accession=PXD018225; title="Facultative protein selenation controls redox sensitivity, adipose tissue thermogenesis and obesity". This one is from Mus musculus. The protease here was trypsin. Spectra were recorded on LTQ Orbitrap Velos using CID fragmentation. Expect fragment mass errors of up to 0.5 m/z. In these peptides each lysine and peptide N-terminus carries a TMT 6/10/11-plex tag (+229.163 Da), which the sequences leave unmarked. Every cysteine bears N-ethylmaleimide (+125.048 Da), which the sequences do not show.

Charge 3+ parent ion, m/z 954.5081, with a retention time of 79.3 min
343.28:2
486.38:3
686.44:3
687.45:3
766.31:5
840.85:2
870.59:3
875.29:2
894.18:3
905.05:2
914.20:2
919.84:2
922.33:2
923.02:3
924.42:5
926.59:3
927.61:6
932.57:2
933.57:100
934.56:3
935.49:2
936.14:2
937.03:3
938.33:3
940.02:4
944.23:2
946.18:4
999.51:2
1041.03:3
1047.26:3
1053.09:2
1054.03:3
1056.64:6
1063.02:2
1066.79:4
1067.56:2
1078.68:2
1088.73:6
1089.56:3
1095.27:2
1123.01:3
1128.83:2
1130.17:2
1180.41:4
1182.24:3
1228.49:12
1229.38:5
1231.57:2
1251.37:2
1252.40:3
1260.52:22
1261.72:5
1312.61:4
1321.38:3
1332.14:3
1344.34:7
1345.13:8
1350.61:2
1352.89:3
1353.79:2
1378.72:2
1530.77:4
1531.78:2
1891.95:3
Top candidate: IPMDIM[Oxidation]EQQPFLSDNKPLDR
Probability: 85%
Runners-up: something unlisted - 15%
Modifications: oxidation on M6; Matched intensity: 17%; From protein: Electrogenic sodium bicarbonate cotransporter 1 (Slc4a4, O88343); Residues: 1047-1066; Protein's organism: Mus musculus
Labelled peaks:
1260.52	y19 2+
1344.34	b19 2+
1088.73	y16 2+
1530.77	y11
486.38	y6 2+
686.44	b4
894.18	y13 2+
937.03	b14-H2O 2+
1531.78	y11 isotope
343.28	b1